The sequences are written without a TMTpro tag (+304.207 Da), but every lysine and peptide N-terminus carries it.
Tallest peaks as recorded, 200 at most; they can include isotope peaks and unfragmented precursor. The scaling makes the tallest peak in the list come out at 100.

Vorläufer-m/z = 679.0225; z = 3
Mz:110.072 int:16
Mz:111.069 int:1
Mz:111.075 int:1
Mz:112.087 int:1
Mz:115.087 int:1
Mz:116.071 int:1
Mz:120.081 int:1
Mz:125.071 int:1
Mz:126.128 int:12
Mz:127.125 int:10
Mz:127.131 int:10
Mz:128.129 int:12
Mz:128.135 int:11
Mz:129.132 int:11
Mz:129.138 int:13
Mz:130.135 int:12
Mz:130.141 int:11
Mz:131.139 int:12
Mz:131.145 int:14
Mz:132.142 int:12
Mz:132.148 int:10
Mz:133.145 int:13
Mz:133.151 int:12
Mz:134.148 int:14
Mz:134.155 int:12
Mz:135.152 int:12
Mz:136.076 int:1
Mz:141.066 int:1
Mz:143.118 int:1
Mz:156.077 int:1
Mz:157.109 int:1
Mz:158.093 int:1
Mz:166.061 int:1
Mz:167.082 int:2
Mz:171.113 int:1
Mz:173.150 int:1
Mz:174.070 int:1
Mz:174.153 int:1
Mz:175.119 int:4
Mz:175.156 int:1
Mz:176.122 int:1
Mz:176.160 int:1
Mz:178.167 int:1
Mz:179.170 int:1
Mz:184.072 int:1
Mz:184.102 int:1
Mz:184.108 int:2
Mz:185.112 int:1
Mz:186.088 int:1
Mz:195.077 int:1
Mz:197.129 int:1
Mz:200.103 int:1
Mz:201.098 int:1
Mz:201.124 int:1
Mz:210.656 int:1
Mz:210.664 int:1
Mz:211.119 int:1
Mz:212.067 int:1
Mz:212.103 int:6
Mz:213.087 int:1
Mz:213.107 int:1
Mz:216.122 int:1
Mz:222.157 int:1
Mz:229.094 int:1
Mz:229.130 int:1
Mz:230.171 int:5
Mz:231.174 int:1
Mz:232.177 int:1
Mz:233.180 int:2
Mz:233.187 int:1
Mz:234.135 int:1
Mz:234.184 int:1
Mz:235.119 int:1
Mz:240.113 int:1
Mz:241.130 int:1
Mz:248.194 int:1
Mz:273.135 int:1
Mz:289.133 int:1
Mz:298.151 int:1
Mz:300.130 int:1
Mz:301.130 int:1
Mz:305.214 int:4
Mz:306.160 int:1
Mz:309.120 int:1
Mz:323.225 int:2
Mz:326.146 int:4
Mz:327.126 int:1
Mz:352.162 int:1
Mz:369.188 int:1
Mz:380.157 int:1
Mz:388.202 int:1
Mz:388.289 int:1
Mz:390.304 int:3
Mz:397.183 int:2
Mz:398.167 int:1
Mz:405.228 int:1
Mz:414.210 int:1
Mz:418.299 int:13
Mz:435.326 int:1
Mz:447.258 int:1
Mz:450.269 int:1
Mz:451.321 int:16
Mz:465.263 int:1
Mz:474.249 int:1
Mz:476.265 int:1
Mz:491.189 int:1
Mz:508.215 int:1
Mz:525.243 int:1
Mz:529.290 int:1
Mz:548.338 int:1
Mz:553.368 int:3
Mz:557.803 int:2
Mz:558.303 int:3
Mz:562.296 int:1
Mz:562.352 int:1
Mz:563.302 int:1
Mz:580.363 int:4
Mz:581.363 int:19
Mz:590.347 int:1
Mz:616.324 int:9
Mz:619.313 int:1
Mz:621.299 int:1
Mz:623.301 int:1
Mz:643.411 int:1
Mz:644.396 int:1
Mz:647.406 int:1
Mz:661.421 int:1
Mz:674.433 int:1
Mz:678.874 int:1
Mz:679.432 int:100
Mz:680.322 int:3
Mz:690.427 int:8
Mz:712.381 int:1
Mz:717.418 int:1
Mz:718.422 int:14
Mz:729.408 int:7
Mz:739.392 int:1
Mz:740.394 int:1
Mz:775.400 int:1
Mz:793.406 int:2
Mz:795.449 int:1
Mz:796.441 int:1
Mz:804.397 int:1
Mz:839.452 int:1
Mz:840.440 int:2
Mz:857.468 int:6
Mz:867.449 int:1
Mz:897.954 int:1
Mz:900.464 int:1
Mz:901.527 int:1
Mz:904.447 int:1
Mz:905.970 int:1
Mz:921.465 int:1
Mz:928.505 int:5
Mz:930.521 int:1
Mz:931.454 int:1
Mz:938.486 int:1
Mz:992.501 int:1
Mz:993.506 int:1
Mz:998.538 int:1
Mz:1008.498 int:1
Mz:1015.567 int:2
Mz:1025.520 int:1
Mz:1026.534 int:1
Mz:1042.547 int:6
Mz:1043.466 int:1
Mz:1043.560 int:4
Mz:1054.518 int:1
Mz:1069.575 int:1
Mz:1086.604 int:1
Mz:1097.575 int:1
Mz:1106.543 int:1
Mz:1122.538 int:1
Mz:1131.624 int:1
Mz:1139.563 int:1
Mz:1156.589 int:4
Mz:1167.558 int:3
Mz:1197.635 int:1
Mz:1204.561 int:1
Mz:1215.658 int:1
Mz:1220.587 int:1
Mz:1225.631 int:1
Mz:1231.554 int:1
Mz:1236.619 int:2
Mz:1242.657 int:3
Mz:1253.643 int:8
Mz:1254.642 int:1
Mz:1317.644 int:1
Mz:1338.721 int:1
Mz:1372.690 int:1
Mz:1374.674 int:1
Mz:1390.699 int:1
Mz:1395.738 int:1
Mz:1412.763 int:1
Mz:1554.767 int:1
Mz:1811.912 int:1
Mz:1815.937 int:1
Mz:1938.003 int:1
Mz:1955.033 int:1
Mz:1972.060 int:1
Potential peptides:
1. LYHPNNAQLGM(ox)AVMR (near certain, 99%)
PTMs: oxidation on M11
Chemical formula: C82[13C]7H144N24[15N]2O24S2
Share of listed intensity explained: 66%
Bonds covered: 13 of 14
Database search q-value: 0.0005
Protein's organism: Homo sapiens
Measured neutral mass: 2034.046 Da
Residues the ladder does not order: L9-G10
Fragment matches:
- imm(H), 110.07
- imm(H) 13C, 111.08
- imm(R-NH3), 112.09
- tag reporter, 126.13
- tag reporter, 127.13
- tag reporter, 127.13
- tag reporter, 128.13
- tag reporter, 128.14
- tag reporter, 129.13
- tag reporter, 129.14
- tag reporter, 130.14
- tag reporter, 130.14
- tag reporter, 131.14
- tag reporter, 131.15
- tag reporter, 132.14
- tag reporter, 132.15
- tag reporter, 133.15
- tag reporter, 133.15
- tag reporter, 134.15
- tag reporter, 134.16
- tag reporter, 135.15
- imm(Y), 136.08
- int LG-CO, 143.12
- y1-H2O, 157.11
- y1-NH3, 158.09
- int LG, 171.11
- y1, 175.12
- y1 13C, 176.12
- int PN-CO, 184.11
- int PN-CO 13C, 185.11
- int NA, 186.09
- int AQ, 200.10
- int NN-CO, 201.10
- int PN, 212.10
- int PN 13C, 213.11
- int NN, 229.09
- int HP, 235.12
- int YH-CO, 273.14
- y2-NH3, 289.13
- int NNA, 300.13
- int YH, 301.13
- whole tag, 305.21
- y2, 306.16
- int PNN, 326.15
- y3-NH3, 388.20
- a1, 390.30
- int PNNA, 397.18
- y3, 405.23
- b1, 418.30
- b5++, 465.26
- y4, 476.27
- int PNNAQ, 525.24
- a2, 553.37
- b7++, 557.80
- b2, 581.36
- y6-CH4SO, 616.32
- y5, 623.30
- a3, 690.43
- b3, 718.42
- y7-CH4SO, 729.41
- y7, 793.41
- y8-CH4SO, 857.47
- y8-NH3, 904.45
- y8, 921.47
- y9-CH4SO, 928.51
- y9, 992.50
- y10-CH4SO, 1042.55
- b7-NH3, 1097.58
- y10, 1106.54
- y11-CH4SO, 1156.59
- y11, 1220.59
- b8-NH3, 1225.63
- b8, 1242.66
- y12-CH4SO, 1253.64
- y12-CH4SO 13C, 1254.64
- y12, 1317.64
- b9-NH3, 1338.72
- y13-CH4SO, 1390.70
- b10-NH3, 1395.74
- b10, 1412.76

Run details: Organism: Homo sapiens. The proteins underwent trypsin digestion. Spectrometer: Q Exactive HF-X. Peaks come from MaxQuant's processed lists, in which most multiply charged fragments are given as 1+.